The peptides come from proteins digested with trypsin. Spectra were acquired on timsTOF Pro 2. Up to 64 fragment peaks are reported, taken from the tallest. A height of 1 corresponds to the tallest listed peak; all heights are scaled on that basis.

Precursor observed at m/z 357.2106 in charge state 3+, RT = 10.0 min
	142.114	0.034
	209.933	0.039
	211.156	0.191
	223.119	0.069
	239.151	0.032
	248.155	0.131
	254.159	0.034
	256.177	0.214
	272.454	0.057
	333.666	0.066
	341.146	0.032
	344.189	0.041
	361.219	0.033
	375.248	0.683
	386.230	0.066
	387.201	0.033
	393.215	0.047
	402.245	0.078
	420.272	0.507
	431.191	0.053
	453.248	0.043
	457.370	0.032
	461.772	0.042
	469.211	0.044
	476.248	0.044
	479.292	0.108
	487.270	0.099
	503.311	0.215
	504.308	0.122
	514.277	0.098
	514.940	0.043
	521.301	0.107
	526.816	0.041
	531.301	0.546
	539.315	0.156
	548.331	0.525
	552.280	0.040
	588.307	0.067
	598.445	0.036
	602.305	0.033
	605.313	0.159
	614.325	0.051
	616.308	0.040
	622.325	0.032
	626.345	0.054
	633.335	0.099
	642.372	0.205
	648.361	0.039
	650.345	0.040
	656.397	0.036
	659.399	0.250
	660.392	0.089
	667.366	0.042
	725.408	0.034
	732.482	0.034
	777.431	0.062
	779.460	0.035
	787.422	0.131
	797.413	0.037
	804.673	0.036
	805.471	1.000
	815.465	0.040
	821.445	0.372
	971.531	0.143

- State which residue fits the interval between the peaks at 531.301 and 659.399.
  A gap of 128.098 fits lysine (K), residue mass 128.095.

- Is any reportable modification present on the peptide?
  No, nothing to report.

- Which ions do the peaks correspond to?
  [(239.151, "b2-NH3"), (248.155, "y2"), (256.177, "b2"), (375.248, "a3"), (393.215, "y3-H2O"), (453.248, "b7-H2O++"), (514.277, "b4-NH3"), (521.301, "y4-H2O"), (531.301, "b4"), (539.315, "y4"), (642.372, "b5-NH3"), (650.345, "y5-NH3"), (659.399, "b5"), (667.366, "y5"), (797.413, "y6-NH3")]

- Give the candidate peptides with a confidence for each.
  RVFQKYTK
How sure: 98%
Alternative assignments: -